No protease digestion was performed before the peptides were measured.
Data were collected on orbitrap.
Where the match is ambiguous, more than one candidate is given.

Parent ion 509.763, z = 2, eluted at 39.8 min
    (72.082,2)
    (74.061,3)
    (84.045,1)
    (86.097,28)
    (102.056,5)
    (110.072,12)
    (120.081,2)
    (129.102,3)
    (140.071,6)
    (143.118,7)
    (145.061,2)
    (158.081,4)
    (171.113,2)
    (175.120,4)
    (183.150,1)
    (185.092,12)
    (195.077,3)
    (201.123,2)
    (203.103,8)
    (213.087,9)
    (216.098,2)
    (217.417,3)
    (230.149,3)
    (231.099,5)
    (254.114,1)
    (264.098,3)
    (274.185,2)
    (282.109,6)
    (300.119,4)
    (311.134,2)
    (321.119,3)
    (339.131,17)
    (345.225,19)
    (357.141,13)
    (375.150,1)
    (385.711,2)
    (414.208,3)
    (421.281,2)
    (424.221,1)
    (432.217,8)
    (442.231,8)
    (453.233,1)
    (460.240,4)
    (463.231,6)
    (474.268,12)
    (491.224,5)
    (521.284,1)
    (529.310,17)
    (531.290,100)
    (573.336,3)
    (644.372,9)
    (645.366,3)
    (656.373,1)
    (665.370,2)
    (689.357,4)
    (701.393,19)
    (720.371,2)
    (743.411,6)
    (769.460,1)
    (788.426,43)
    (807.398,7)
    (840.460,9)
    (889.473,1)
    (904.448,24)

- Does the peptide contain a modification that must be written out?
  No reportable modification.

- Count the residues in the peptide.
  Its length is 10 residues.

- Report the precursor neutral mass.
  1017.511 Da, which is the difference m/z − 1.00728 multiplied by 2.

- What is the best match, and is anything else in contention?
  ETSGIGEARV
Certainty: high, 99%

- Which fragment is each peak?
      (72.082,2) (Imm-V)
    (74.061,3) (Imm-T)
    (84.045,1) (Imm-E-H2O)
    (86.097,28) (Imm-L/I)
    (102.056,5) (a1+)
    (110.072,12) (?)
    (120.081,2) (?)
    (129.102,3) (?)
    (140.071,6) (?)
    (143.118,7) (internal GI-CO)
    (145.061,2) (internal SG)
    (158.081,4) (?)
    (171.113,2) (internal GI)
    (175.120,4) (?)
    (183.150,1) (?)
    (185.092,12) (?)
    (195.077,3) (?)
    (201.123,2) (?)
    (203.103,8) (a2+)
    (213.087,9) (b2-H2O+)
    (216.098,2) (?)
    (217.417,3) (?)
    (230.149,3) (?)
    (231.099,5) (b2+)
    (254.114,1) (?)
    (264.098,3) (?)
    (274.185,2) (y2+)
    (282.109,6) (?)
    (300.119,4) (b3-H2O+)
    (311.134,2) (?)
    (321.119,3) (?)
    (339.131,17) (?)
    (345.225,19) (y3+)
    (357.141,13) (b4-H2O+)
    (375.150,1) (b4+)
    (385.711,2) (y8-H2O++)
    (414.208,3) (internal GEAR)
    (421.281,2) (?)
    (424.221,1) (?)
    (432.217,8) (?)
    (442.231,8) (?)
    (453.233,1) (?)
    (460.240,4) (?)
    (463.231,6) (?)
    (474.268,12) (y4+)
    (491.224,5) (?)
    (521.284,1) (?)
    (529.310,17) (?)
    (531.290,100) (y5+)
    (573.336,3) (?)
    (644.372,9) (y6+)
    (645.366,3) (?)
    (656.373,1) (?)
    (665.370,2) (?)
    (689.357,4) (?)
    (701.393,19) (y7+)
    (720.371,2) (?)
    (743.411,6) (?)
    (769.460,1) (?)
    (788.426,43) (y8+)
    (807.398,7) (?)
    (840.460,9) (?)
    (889.473,1) (y9+)
    (904.448,24) (?)

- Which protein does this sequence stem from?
  Syntaxin-binding protein 1 (STXBP1, P61764), residues 267 to 276.